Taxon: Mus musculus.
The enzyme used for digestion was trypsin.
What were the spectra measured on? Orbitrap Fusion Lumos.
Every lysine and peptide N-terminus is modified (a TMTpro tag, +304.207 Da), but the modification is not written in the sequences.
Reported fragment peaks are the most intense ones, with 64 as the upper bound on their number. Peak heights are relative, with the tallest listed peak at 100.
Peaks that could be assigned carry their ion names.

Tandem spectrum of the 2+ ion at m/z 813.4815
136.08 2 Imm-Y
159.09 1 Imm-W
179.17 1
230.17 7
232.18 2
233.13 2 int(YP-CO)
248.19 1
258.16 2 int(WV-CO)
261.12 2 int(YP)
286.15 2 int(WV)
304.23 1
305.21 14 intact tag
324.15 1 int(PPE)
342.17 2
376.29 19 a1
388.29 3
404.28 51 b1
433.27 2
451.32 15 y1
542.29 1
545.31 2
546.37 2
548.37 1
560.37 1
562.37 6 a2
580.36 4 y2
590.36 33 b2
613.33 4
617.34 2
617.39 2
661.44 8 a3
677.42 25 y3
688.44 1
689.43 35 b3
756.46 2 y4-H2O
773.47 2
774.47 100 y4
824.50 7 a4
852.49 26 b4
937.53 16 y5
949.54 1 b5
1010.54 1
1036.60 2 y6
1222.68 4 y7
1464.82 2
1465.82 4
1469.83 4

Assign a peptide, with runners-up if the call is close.
VWVYPPEK (confident)

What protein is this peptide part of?
Hemopexin (Hpx, Q91X72), residues 115 to 122 (not unique: other genes encoding it, 1).

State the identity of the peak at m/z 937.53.
m/z 937.53 is assigned as y5, that is, the last 5 residues (YPPEK), charge 1+.

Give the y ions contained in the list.
y1, y2, y3, y4, y5, y6 and y7.